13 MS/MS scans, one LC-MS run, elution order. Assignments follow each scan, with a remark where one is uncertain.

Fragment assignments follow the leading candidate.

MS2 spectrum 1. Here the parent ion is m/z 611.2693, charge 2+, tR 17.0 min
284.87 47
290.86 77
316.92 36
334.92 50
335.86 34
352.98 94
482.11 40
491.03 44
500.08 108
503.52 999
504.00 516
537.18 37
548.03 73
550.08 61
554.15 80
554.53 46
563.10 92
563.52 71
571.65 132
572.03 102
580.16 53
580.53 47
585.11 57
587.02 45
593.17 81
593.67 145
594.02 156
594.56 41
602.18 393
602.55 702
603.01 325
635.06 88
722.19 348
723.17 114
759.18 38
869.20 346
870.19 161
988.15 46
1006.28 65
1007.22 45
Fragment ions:
- 503.52: y9++
- 602.55: p-H2O++
- 722.19: y7
- 869.20: y8
- 870.19: y8 M+1
- 723.17: y7 M+1
- 500.08: b4
- 352.98: b3
- 635.06: y6
- 554.15: y10++
- 548.03: y5
- 1006.28: y9
- 334.92: b3-H2O
- 988.15: b9
- 587.02: b5
- 1007.22: y9 M+1
- 491.03: y4
- 482.11: b4-H2O
Assignment: NTHFSSGPC(+57.02)SK
Confidence: 99%
Explained intensity: 57%

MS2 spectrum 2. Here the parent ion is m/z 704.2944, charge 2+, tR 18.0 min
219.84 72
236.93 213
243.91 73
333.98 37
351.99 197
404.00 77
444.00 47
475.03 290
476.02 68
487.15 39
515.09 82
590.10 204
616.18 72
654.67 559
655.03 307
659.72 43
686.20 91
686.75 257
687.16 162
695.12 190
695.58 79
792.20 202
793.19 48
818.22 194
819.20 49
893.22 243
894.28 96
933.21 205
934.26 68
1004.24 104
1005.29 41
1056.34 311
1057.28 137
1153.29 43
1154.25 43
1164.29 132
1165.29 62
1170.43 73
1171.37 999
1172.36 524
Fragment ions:
- 1171.37: y10
- 654.67: y11++
- 1172.36: y10 M+1
- 1056.34: y9
- 475.03: y4
- 893.22: y8
- 236.93: b2
- 933.21: b8
- 590.10: y5
- 792.20: y7
- 351.99: b3
- 818.22: b7
- 695.12: p-H2O++
- 687.16: y6-H2O
- 1057.28: y9 M+1
- 1164.29: b10
- 1004.24: b9
- 894.28: y8 M+1
- 515.09: b4
- 404.00: y3
- 243.91: y2
- 616.18: b5
- 934.26: b8 M+1
- 476.02: y4 M+1
- 1165.29: b10 M+1
- 819.20: b7 M+1
- 793.19: y7 M+1
- 1153.29: y10-H2O
- 1005.29: b9 M+1
- 487.15: a4
- 333.98: b3-H2O
Assignment: VHDYTSDN(+0.98)AC(+57.02)PK
Confidence: 99%
Explained intensity: 85%

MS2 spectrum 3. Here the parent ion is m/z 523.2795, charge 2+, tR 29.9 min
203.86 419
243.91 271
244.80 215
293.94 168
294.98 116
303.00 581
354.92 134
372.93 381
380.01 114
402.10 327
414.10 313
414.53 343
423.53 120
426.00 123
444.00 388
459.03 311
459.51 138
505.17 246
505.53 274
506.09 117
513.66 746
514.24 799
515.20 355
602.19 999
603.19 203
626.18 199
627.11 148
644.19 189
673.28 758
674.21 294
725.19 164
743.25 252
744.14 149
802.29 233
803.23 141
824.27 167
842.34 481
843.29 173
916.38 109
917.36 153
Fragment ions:
- 602.19: y6
- 514.24: p-H2O++
- 673.28: y7
- 303.00: y3
- 842.34: b9
- 203.86: y2
- 444.00: b5
- 372.93: b4
- 515.20: y5
- 402.10: y4
- 459.03: y9++
- 674.21: y7 M+1
- 243.91: b3
- 743.25: b8
- 802.29: y8
- 603.19: y6 M+1
- 626.18: b7-H2O
- 644.19: b7
- 843.29: b9 M+1
- 824.27: b9-H2O
- 725.19: b8-H2O
- 917.36: y9
- 744.14: b8 M+1
- 803.23: y8 M+1
- 354.92: b4-H2O
- 426.00: b5-H2O
Assignment: AGDEASIVVGK
Confidence: 99%
Explained intensity: 73%

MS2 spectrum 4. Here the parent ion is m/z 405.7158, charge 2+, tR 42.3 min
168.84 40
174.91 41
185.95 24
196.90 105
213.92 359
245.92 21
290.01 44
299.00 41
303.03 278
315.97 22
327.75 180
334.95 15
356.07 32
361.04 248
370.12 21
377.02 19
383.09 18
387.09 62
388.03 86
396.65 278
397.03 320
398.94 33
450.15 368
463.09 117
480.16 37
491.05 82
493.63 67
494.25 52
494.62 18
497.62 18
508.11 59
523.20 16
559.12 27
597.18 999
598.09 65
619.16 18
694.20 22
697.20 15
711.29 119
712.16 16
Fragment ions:
- 597.18: y5
- 450.15: y4
- 213.92: b2
- 303.03: y3
- 396.65: p-H2O++
- 361.04: b3
- 711.29: y6
- 196.90: b2-NH3
- 491.05: b4-NH3
- 598.09: y5 M+1
- 508.11: b4
- 299.00: y5++
- 174.91: y1
- 480.16: a4
- 356.07: y6++
- 185.95: a2
- 694.20: y6-NH3
- 245.92: y2
- 619.16: b6-NH3
- 712.16: y6 M+1
Assignment: VNFFGAR
Confidence: 99%
Explained intensity: 73%

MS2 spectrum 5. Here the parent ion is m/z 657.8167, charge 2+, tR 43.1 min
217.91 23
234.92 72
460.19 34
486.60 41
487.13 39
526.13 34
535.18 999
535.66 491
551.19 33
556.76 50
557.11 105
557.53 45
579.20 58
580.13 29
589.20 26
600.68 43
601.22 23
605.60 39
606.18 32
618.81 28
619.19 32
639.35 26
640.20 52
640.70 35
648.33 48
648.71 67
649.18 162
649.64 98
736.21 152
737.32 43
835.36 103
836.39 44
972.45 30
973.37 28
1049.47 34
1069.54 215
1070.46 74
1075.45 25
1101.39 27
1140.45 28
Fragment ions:
- 535.18: y9++
- 1069.54: y9
- 736.21: y6
- 835.36: y7
- 649.64: p-NH3++
- 1070.46: y9 M+1
- 648.71: p-H2O++
- 579.20: b5
- 836.39: y7 M+1
- 737.32: y6 M+1
- 600.68: y10++
- 486.60: y8++
- 460.19: y4
- 551.19: a5
- 972.45: y8
- 580.13: b5 M+1
- 1140.45: b10
- 589.20: y5
Assignment: NMPHVFEVADR
Confidence: 99%
Explained intensity: 59%

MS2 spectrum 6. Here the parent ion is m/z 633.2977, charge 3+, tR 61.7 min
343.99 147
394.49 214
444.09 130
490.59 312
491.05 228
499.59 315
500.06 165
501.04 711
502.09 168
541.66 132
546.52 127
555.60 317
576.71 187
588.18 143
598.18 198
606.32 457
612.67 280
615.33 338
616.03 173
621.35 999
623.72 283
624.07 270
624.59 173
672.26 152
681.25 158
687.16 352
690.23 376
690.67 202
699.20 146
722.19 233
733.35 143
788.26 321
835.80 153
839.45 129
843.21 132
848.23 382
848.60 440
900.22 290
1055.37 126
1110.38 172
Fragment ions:
- 501.04: y5
- 606.32: b11++
- 848.60: y15++
- 690.23: b12-H2O++
- 687.16: y6
- 788.26: y7
- 555.60: b10++
- 900.22: b8
- 394.49: y7++
- 1110.38: b10
- 502.09: y5 M+1
- 500.06: y9++
- 343.99: y6++
- 699.20: b12++
- 444.09: y4
- 839.45: y15-H2O++
Assignment: TTTSWHADPLTWGN(+0.98)GPR
Confidence: 85%
Explained intensity: 44%

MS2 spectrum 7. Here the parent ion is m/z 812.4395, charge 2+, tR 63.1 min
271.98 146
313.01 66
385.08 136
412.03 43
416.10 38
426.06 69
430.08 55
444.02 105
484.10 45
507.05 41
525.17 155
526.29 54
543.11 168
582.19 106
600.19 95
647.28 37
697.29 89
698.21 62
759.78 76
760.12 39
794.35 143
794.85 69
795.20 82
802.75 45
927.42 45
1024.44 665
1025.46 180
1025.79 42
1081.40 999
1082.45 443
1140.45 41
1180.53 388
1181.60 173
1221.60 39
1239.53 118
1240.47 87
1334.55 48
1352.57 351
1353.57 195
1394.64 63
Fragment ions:
- 1081.40: y10
- 1024.44: y9
- 1082.45: y10 M+1
- 1180.53: y11
- 1352.57: b14
- 1353.57: b14 M+1
- 1025.46: y9 M+1
- 1181.60: y11 M+1
- 543.11: b6
- 525.17: b6-H2O
- 271.98: y2
- 794.35: y7-H2O or b9-H2O
- 385.08: y3
- 1239.53: b13
- 582.19: b7-H2O
- 444.02: b5
- 600.19: b7
- 697.29: y6 or b8
- 1240.47: b13 M+1
- 426.06: b5-H2O
- 313.01: b4-H2O
- 526.29: b6-H2O M+1
- 1334.55: b14-H2O
- 484.10: y4
- 1140.45: b12
- 1221.60: b13-H2O
- 416.10: a5
- 647.28: y12++
Assignment: ATSAIVGPN(+0.98)DNVVIPR
Confidence: 50%
Competing matches: ATSAIVGPNDN(+0.98)VVIPR (confidence 45%)
The site of the modification is ambiguous.

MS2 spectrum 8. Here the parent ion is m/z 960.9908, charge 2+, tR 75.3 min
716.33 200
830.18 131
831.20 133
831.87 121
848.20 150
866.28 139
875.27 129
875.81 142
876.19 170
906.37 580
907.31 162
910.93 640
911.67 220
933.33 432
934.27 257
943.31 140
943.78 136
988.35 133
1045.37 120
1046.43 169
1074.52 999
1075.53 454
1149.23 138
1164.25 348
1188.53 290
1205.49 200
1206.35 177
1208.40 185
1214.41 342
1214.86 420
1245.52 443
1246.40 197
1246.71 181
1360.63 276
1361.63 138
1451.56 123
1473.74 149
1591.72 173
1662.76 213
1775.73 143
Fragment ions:
- 933.33: y8
- 934.27: y8 M+1
- 716.33: y6
- 1205.49: b13
- 1206.35: b13 M+1
- 1046.43: y9
- 875.81: y17++
- 988.35: b11
- 875.27: b10
- 1451.56: y14
- 1045.37: b12
Assignment: AVVTVSSSSGLGC(+57.02)PDLMLK
Confidence: 90%
Explained intensity: 21%

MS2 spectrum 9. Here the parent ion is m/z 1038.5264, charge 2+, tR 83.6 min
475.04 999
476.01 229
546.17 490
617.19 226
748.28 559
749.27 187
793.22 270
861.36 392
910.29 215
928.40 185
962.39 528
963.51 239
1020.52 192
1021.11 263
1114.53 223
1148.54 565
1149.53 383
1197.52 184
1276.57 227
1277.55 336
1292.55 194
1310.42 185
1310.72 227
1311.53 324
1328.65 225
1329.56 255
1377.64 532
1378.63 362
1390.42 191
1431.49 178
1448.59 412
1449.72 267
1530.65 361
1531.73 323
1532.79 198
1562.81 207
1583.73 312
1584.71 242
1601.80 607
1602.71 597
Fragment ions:
- 475.04: y5
- 1601.80: b15
- 1602.71: b15 M+1
- 1148.54: y11
- 748.28: y8
- 1377.64: y13
- 962.39: y10
- 546.17: y6
- 1448.59: y14
- 861.36: y9
- 1149.53: y11 M+1
- 1378.63: y13 M+1
- 1530.65: b14
- 1311.53: b12-NH3
- 1531.73: b14 M+1
- 1583.73: b15-H2O
- 1449.72: y14 M+1
- 963.51: y10 M+1
- 476.01: y5 M+1
- 1310.72: b12-H2O
- 1276.57: y12
- 617.19: y7
- 1328.65: b12
- 1114.53: b10
- 910.29: b9-H2O
- 749.27: y8 M+1
- 928.40: b9
- 1197.52: b11-H2O
Assignment: LSGQELATQWTIMAAPGSSK
Confidence: 99%
Explained intensity: 79%

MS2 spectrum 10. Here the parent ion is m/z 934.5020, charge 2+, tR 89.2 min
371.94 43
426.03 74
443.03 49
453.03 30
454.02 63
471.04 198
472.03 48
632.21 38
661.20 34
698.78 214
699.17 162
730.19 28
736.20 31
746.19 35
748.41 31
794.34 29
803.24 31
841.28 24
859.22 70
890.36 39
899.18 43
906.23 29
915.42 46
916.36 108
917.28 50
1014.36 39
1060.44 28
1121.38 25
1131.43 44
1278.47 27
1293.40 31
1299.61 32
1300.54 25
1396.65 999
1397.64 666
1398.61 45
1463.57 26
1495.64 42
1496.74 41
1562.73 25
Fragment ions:
- 1396.65: y13
- 1397.64: y13 M+1
- 698.78: y13++
- 471.04: b5
- 454.02: b5-NH3
- 443.03: a5
- 472.03: b5 M+1
- 1131.43: y10
- 371.94: b4
- 1495.64: y14
- 1496.74: y14 M+1
- 890.36: y17++
- 1299.61: y12
- 736.20: b8
- 748.41: y14++
- 453.03: b5-H2O
- 1060.44: y9
- 1463.57: b14
- 1562.73: b15
- 1300.54: y12 M+1
Assignment: SGVQVPPAAWEEIVVTGK at M+1
Confidence: 90%
Explained intensity: 73%

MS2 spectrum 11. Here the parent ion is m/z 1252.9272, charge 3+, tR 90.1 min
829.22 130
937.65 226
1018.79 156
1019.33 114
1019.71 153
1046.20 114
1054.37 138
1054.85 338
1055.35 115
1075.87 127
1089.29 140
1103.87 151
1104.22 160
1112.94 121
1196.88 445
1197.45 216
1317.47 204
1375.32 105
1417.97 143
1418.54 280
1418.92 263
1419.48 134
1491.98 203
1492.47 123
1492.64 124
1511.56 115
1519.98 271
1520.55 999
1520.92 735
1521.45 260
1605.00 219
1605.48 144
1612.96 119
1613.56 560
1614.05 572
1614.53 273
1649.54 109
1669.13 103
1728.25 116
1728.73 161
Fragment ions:
- 1520.55: y28++
- 1614.05: y29++
- 1196.88: y22++
- 1054.85: y19++
- 1418.54: y26++
- 937.65: y17++
- 1317.47: y12 or y24++
- 1728.73: y31++
- 1104.22: y20++
- 1605.48: b29++
- 829.22: y8
- 1492.64: y27++
- 1019.33: y18++
- 1375.32: y25++
Assignment: AMVTQWGFSDQLGQ(+0.98)VAYGENQQEVFLGHSVSQSK
Confidence: 20%
Competing matches: AMVTQWGFSDQLGQVAYGEN(+0.98)QQEVFLGHSVSQSK (confidence 20%); AMVTQWGFSDQ(+0.98)LGQVAYGENQQEVFLGHSVSQSK (confidence 10%); AMVTQWGFSDQLGQVAYGENQQEVFLGHSVSQSK at M+1 (confidence 5%)

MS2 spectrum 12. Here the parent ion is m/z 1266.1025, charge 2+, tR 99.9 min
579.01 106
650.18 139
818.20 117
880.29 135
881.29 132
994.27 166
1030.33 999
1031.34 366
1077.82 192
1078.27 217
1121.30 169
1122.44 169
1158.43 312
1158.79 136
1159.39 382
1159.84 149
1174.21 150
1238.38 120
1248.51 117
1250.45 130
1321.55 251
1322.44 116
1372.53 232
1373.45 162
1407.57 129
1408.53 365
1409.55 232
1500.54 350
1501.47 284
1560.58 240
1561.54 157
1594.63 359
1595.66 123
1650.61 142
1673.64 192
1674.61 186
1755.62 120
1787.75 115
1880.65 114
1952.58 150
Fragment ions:
- 1030.33: y10
- 1031.34: y10 M+1
- 1500.54: b13
- 1158.43: y11
- 1501.47: b13 M+1
- 1560.58: y14
- 1372.53: b12
- 1673.64: y15
- 1674.61: y15 M+1
- 1373.45: b12 M+1
- 1561.54: y14 M+1
- 818.20: y8
Assignment: DVEN(+0.98)GEVIIC(+57.02)EIQPDGSISIDAR at M+1
Confidence: 40%
Competing matches: DVENGEVIIC(+57.02)EIQ(+0.98)PDGSISIDAR at M+1 (confidence 10%)

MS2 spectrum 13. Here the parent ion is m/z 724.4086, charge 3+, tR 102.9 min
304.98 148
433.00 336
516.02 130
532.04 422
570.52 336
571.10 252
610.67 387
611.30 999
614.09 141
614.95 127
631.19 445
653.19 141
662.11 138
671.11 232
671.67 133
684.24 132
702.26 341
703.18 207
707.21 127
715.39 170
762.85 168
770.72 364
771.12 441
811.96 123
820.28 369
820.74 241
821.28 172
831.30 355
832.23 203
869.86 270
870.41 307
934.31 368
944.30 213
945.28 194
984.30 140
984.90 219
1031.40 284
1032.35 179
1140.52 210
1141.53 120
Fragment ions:
- 631.19: y6
- 532.04: y5
- 820.28: b15++
- 934.31: b17++
- 770.72: b14++
- 831.30: y8
- 702.26: y7
- 570.52: y11++
- 433.00: y4
- 870.41: b16++
- 1031.40: b9
- 671.11: b12++
- 984.90: b18++
- 944.30: y9
- 1140.52: y11
- 832.23: y8 M+1
- 1032.35: b9 M+1
- 304.98: y3
- 614.09: b11++ or y6-NH3
- 684.24: b6
- 516.02: b9++
- 1141.53: y11 M+1
Assignment: KLSNLQSM(+15.99)LPVLEAVVQTGK
Confidence: 90%
Explained intensity: 57%

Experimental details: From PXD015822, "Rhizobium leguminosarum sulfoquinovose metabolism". The sample is from Rhizobium cf. leguminosarum. The sample: material: whole cell lysate; treatment: sulfoquinovose. Protease for the digest: trypsin. MS2 spectra: CID, acquired on LTQ Orbitrap Elite. MS2 resolution: low (0.5 m/z tolerance).